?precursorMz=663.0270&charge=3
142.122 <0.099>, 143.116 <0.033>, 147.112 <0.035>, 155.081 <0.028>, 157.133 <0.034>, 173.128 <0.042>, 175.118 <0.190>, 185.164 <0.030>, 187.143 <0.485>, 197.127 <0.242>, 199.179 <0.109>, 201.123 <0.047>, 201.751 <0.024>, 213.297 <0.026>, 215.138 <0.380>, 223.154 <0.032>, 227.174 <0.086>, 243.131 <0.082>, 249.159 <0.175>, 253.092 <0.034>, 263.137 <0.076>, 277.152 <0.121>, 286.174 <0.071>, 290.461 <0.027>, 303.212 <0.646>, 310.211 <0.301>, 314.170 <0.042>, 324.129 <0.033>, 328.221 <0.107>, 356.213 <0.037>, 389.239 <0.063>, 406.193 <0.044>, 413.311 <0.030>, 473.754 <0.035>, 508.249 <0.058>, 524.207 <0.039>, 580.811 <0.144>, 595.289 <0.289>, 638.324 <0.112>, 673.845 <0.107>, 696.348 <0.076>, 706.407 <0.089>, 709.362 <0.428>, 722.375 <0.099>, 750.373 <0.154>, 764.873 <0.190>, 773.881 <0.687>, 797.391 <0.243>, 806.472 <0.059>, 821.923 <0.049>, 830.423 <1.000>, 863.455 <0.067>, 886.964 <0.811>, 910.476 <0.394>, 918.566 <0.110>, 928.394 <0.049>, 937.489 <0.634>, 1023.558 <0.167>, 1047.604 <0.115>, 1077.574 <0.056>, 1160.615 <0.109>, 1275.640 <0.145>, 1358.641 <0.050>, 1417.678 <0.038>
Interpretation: ITLLEAADHILTMFDKR
Match confidence: confident
Close rivals: none
Formula: C89H147N23O26S | Matched intensity: 77% | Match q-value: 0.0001 | Precursor neutral mass: 1986.059 Da
Peak labels: y1 (175.118), a2 (187.143), b2-H2O (197.127), internal LL-CO (199.179), b2 (215.138), internal LL (227.174), internal LE (243.131), internal DH (253.092), y2 (303.212), b3-H2O (310.211), internal LEA (314.170), internal ADH (324.129), b3 (328.221), internal LLE (356.213), b9-H2O 2+ (473.754), y9 2+ (580.811), y10 2+ (638.324), y11 2+ (673.845), y5 (696.348), y12 2+ (709.362), y13-H2O 2+ (764.873), y13 2+ (773.881), y6 (797.391), y14 2+ (830.423), y15 2+ (886.964), y7 (910.476), y16 2+ (937.489), y8 (1023.558), y9 (1160.615), y10 (1275.640)

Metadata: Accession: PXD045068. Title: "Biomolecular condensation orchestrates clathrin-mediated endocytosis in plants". The material is from Arabidopsis thaliana. Enzymatic digestion was performed using trypsin. The instrument used was Q Exactive.